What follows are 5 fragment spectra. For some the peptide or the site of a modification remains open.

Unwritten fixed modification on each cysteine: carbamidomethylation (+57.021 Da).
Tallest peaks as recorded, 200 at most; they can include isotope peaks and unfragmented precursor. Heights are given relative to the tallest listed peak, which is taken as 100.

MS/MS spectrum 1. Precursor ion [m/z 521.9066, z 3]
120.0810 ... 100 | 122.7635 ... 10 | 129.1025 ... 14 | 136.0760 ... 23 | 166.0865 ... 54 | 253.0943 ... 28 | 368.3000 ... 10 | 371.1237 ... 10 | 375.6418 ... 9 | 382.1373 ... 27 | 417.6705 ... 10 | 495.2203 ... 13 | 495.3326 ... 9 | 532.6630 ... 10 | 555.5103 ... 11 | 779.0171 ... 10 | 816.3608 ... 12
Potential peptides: {"DHEISYAKYGSFF": "90%"}
Cleavage: one end was not made by the enzyme; Order taken from the database: D1-H2, S5-A7, K8-F12
Fragment annotation: y1 at 166.0865; b2 at 253.0943; b3 at 382.1373; b4 at 495.2203; b7 at 816.3608; immonium F at 120.0810; immonium Y at 136.0760

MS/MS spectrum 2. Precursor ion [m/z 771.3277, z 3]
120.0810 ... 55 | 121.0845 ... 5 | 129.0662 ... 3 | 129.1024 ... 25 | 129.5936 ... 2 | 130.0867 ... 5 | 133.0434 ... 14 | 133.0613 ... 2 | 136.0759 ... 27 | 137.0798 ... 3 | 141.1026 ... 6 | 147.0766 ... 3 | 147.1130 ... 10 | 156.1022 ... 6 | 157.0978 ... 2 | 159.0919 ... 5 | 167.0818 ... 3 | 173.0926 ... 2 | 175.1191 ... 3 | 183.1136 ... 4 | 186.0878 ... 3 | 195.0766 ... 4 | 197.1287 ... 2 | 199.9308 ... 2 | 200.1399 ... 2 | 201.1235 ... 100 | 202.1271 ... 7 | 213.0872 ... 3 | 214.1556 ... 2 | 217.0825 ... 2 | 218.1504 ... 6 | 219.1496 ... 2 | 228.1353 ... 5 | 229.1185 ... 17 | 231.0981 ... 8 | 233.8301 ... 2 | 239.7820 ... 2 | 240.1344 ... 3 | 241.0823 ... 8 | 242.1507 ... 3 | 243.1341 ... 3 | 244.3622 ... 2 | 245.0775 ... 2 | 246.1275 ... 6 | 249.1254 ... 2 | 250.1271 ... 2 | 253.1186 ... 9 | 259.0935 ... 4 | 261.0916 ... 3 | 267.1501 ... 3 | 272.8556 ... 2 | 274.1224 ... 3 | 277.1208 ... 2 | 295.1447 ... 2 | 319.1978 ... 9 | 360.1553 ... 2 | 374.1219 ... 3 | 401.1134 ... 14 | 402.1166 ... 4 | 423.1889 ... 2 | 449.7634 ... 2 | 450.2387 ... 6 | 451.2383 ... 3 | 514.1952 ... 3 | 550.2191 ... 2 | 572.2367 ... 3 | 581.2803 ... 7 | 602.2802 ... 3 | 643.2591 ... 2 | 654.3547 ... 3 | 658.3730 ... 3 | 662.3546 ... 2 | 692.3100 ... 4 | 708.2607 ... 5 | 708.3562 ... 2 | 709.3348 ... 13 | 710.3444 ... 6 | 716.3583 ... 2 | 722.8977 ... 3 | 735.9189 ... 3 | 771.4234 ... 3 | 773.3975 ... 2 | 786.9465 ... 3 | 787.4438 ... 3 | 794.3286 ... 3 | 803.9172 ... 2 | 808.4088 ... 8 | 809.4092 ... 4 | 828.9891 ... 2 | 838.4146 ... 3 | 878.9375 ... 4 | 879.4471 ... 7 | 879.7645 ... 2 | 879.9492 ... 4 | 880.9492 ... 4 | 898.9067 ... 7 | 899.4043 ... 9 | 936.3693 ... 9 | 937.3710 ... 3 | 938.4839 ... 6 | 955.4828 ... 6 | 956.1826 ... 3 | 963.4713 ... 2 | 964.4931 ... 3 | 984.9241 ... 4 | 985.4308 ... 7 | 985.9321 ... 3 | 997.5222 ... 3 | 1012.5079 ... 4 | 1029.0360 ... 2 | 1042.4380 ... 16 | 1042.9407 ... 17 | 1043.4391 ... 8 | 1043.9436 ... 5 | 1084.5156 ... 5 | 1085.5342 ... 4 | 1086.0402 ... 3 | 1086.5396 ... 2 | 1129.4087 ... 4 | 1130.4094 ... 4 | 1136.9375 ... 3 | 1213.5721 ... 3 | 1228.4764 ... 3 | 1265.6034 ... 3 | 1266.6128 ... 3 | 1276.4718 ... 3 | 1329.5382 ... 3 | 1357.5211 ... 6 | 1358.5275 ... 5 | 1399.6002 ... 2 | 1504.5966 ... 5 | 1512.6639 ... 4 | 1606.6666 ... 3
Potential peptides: unknown

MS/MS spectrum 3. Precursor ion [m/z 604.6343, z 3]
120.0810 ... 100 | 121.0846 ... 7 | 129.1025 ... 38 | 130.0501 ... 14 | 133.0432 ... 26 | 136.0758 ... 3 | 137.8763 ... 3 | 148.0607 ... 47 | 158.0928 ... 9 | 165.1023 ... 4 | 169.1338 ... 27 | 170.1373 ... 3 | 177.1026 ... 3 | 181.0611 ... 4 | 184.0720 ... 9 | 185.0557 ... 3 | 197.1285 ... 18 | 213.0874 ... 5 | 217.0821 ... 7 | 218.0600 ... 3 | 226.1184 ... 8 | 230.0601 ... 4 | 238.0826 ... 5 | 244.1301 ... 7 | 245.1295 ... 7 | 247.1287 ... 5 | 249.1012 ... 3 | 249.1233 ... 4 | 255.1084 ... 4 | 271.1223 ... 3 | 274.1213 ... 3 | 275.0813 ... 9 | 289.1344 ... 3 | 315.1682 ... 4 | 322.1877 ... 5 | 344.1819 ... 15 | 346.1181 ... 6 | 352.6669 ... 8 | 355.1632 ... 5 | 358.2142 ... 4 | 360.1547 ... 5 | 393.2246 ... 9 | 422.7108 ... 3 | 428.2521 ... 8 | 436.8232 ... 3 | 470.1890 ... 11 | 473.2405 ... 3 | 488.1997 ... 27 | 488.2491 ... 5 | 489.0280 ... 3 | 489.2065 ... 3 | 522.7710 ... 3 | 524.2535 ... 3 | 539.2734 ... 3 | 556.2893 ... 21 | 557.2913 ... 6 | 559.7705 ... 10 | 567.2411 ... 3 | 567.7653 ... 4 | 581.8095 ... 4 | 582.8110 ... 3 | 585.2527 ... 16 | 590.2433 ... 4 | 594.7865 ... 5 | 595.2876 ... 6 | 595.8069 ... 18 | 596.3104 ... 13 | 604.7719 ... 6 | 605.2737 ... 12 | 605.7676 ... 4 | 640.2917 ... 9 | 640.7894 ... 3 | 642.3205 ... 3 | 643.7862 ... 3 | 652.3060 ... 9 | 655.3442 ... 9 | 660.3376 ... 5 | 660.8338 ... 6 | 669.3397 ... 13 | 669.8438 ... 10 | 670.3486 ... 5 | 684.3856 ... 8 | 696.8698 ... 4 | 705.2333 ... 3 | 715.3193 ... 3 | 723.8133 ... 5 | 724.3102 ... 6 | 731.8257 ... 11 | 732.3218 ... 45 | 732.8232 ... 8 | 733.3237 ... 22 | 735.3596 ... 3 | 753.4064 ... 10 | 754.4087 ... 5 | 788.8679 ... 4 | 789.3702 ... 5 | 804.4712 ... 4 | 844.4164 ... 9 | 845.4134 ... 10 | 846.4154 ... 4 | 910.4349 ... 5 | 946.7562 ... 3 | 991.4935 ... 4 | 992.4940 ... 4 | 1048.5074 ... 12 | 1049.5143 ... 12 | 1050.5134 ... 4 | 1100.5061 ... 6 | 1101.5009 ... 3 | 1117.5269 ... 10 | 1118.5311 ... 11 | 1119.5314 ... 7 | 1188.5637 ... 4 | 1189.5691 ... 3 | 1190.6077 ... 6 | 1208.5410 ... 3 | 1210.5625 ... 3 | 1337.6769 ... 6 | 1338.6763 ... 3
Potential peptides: {"DKALKTFQEEFMPVE": "99%"}
Cleavage: one end was not made by the enzyme; Order taken from the database: D1-K2, K5-F7, Q8-E10
Fragment annotation: y1 at 148.0607; y2 at 247.1287; y3 at 344.1819; b2 at 244.1301; b3 at 315.1682; b4 at 428.2521; b7 at 804.4712; b10 at 1190.6077; b10(2+) at 595.8069; b11 at 1337.6769; b11(2+) at 669.3397; y1-H2O at 130.0501; b2-H2O at 226.1184; b9-NH3(2+) at 522.7710; b11-H2O(2+) at 660.3376; b11-NH3(2+) at 660.8338; immonium F at 120.0810; immonium F isotope at 121.0846; b10(2+) isotope at 596.3104; b11(2+) isotope at 669.8438; b11(2+) 2nd isotope at 670.3486; b11 isotope at 1338.6763

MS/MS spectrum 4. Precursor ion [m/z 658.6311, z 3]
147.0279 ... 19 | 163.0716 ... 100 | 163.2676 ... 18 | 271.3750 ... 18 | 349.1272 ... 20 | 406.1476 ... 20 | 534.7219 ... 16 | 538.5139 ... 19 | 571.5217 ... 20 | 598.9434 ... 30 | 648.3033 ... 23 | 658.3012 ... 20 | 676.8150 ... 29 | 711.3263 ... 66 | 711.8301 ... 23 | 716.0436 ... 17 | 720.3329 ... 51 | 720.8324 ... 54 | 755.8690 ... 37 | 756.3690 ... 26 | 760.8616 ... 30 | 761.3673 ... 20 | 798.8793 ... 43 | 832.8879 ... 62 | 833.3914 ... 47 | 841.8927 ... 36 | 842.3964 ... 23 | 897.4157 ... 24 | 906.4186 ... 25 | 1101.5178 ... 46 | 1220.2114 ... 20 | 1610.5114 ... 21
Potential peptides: {"DGSTLRTSPADHGGSVGSESG": "90%"}
Cleavage: one end was not made by the enzyme; Order taken from the database: D1-D11, H12-G13, V16-S18, S20-G21
Fragment annotation: y2 at 163.0716; b11 at 1101.5178; b13(2+) at 648.3033; b14(2+) at 676.8150; b15(2+) at 720.3329; b18(2+) at 841.8927; b19(2+) at 906.4186; b15-H2O(2+) at 711.3263; b16-H2O(2+) at 760.8616; b18-H2O(2+) at 832.8879; b19-H2O(2+) at 897.4157; b15-H2O(2+) isotope at 711.8301; b15(2+) isotope at 720.8324; b16-H2O(2+) isotope at 761.3673; b18-H2O(2+) isotope at 833.3914; b18(2+) isotope at 842.3964

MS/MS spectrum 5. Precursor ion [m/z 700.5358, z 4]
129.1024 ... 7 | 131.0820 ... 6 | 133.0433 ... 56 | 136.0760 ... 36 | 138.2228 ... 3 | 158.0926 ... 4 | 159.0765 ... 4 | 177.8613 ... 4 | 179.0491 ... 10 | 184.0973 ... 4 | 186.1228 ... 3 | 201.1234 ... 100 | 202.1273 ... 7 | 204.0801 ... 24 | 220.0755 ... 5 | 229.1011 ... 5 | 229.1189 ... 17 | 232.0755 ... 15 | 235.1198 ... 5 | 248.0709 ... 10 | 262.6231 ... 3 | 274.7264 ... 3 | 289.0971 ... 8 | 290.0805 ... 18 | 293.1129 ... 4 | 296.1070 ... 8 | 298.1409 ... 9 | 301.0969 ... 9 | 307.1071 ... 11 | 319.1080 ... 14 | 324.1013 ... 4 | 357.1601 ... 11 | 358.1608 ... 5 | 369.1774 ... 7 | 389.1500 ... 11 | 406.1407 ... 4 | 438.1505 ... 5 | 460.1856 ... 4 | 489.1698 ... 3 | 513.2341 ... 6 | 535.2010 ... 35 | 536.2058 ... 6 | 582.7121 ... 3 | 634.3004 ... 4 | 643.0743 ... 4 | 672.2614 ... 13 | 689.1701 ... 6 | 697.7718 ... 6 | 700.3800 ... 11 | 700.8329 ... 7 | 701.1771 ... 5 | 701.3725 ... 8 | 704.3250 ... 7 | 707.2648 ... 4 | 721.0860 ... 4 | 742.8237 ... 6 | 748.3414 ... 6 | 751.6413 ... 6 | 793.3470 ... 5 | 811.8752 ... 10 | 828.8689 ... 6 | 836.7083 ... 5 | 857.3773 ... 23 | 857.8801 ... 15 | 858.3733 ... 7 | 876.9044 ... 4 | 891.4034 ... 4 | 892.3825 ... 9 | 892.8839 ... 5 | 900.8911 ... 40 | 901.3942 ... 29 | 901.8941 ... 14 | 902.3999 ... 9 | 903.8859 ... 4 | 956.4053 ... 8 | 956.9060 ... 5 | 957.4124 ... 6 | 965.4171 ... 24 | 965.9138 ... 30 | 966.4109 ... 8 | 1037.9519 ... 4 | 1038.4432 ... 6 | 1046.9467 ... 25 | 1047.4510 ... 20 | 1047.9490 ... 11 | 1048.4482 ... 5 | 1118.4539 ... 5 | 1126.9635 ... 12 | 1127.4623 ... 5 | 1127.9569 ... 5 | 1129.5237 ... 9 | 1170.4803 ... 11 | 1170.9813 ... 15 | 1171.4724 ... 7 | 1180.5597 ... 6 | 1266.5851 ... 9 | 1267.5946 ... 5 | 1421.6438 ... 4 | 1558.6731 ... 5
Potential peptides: {"DLCASCYESGATTTRHTTDHPMQC": "99%"}
Cleavage: one end was not made by the enzyme; Order taken from the database: D1-L2, T13-T17, T18-D19
Fragment annotation: y1 at 179.0491; y2 at 307.1071; y3 at 438.1505; y4 at 535.2010; y5 at 672.2614; y12(2+) at 742.8237; y13(2+) at 793.3470; y14(2+) at 828.8689; y15(2+) at 857.3773; y16(2+) at 900.8911; y17(2+) at 965.4171; y18(2+) at 1046.9467; y19(2+) at 1126.9635; y19(3+) at 751.6413; y20(2+) at 1170.4803; b2 at 229.1189; b3 at 389.1500; b4 at 460.1856; b17(2+) at 956.4053; y2-H2O at 289.0971; y2-NH3 at 290.0805; y16-NH3(2+) at 892.3825; y19-NH3(2+) at 1118.4539; a2 at 201.1234; AS-CO internal at 131.0820; AS internal at 159.0765; CA-CO internal at 204.0801; SC-CO internal at 220.0755; PM internal at 229.1011; CA internal at 232.0755; HP internal at 235.1198; SC internal at 248.0709; YE internal at 293.1129; CY-CO internal at 296.1070; CAS-H2O internal at 301.0969; CAS internal at 319.1080; CY internal at 324.1013; PMQ internal at 357.1601; immonium C(cam) at 133.0433; immonium Y at 136.0760; a2 isotope at 202.1273; PMQ internal isotope at 358.1608; y4 isotope at 536.2058; y15(2+) isotope at 857.8801; y16-NH3(2+) isotope at 892.8839; y16(2+) isotope at 901.3942; y16(2+) 2nd isotope at 901.8941; y16(2+) 3rd isotope at 902.3999; b17(2+) isotope at 956.9060; b17(2+) 2nd isotope at 957.4124; y17(2+) isotope at 965.9138; y17(2+) 2nd isotope at 966.4109; y18(2+) isotope at 1047.4510; y18(2+) 2nd isotope at 1047.9490; y18(2+) 3rd isotope at 1048.4482; y19(2+) isotope at 1127.4623; y19(2+) 2nd isotope at 1127.9569; y20(2+) isotope at 1170.9813

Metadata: Protease: Asp-N. Fragmentation was carried out by HCD, with Orbitrap Exploris 480 as the instrument.